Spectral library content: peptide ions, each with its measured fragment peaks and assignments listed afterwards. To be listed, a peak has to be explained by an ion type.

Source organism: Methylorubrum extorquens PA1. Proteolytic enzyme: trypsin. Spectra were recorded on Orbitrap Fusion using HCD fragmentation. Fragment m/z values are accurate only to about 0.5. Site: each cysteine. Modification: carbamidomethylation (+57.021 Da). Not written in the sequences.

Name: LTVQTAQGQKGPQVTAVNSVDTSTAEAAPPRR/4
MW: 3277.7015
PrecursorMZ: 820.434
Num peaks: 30
187.14 4 a2
197.11 9 b2-H2O
215.08 7 b2
296.14 11 b3-H2O
331.24 5 y2
442.35 5 b4
508.29 3 y4-NH3
543.40 3 b5
578.98 15 y11²⁺
614.41 4 b6
729.49 18 y14²⁺
785.02 19 y23³⁺
786.48 24 y15²⁺
805.12 3 b16²⁺
816.25 14 precursor-H2O⁴⁺
836.13 29 y16²⁺
846.62 40 y25³⁺
871.82 23 y17²⁺
889.39 35 y26³⁺
912.93 62 y27³⁺ or y18-H2O²⁺
922.25 42 y18²⁺
946.72 100 y28³⁺
971.83 18 y19²⁺
989.43 49 y29³⁺
1022.51 38 y30³⁺
1056.22 11 y31³⁺
1084.16 13 y21²⁺
1112.86 38 y22²⁺ or b22²⁺
1176.61 6 y23²⁺
1269.38 4 y25²⁺
Est. probability: 0.99

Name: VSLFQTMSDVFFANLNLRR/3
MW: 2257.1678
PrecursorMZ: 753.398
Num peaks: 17
120.26 13 imm(F)
169.05 5 b2-H2O
175.16 7 y1
187.04 20 b2
282.14 32 b3-H2O
300.29 6 b3
419.21 10 a4
625.53 38 y10²⁺
682.89 17 y11²⁺
726.82 36 y12²⁺
747.64 16 precursor-H2O³⁺
791.91 17 y13²⁺
833.63 9 y14-H2O²⁺
842.91 100 y14²⁺
906.84 93 y15²⁺
980.44 91 y16²⁺
1080.52 16 y18²⁺ or a10
Est. probability: 0.99

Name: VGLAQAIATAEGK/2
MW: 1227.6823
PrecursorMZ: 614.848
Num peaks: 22
129.20 13 a2 or y1-H2O
157.07 41 b2
204.20 23 y2
242.16 25 a3
270.00 52 b3
341.14 29 b4
404.22 25 y4
452.28 15 b5-NH3
469.23 11 b5
505.34 31 y5
506.34 8 y5 M+1
540.23 15 b6
576.41 62 y6
577.35 12 y6 M+1
689.41 72 y7
706.36 9 b8-H2O
760.50 100 y8
761.50 19 y8 M+1
888.49 75 y9
889.34 19 y9 M+1
959.59 36 y10
960.55 18 y10 M+1
Est. probability: 0.99

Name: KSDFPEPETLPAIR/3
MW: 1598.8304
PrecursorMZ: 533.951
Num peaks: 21
120.18 12 imm(F)
175.20 27 y1
199.12 12 b2-NH3
228.69 32 y4²⁺
448.74 32 y8²⁺
456.28 100 y4
457.18 6 y4 M+1
478.28 19 b4
569.48 15 y5
575.36 40 b5
576.24 4 b5 M+1
670.45 25 y6
671.54 10 y6 M+1
704.38 32 b6
705.37 13 b6 M+1
799.61 6 y7
896.68 14 y8
897.64 6 y8 M+1
930.54 6 b8
1013.50 12 b9-H2O
1031.47 6 b9
Est. probability: 0.99